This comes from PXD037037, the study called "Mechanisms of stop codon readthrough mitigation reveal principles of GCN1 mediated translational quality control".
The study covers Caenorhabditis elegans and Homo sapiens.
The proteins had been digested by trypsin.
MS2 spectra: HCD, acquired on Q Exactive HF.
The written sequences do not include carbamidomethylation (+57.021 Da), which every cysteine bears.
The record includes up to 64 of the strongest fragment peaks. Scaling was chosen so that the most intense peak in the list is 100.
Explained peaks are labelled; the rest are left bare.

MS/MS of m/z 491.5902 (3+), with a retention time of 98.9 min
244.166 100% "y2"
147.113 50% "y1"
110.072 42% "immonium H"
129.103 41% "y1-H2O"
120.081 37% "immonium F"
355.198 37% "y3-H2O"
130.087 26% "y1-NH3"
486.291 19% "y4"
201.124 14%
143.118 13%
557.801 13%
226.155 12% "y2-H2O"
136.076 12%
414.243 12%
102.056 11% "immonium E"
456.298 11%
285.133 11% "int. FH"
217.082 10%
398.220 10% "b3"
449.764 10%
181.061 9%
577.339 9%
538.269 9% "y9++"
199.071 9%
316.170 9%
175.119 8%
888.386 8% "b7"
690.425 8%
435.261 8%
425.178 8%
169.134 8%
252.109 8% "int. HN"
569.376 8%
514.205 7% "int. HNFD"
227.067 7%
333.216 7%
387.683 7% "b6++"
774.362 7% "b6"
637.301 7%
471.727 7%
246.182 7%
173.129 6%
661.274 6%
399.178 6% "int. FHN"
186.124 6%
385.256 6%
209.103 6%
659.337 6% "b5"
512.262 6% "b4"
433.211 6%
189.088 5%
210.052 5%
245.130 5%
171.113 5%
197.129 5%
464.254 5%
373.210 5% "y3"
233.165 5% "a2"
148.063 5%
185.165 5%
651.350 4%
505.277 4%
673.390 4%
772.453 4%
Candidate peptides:
1. LFHNFDNVIEPK: 0.99
Mods: none; Calculated mass: 1471.7460 Da; Cleavages seen: 9 of 11; Source protein: Beta,beta-carotene 9',10'-oxygenase (bcmo-2, Q9TXT9); Location: 9-20; Species: Caenorhabditis elegans; Precursor neutral mass: 1471.749 Da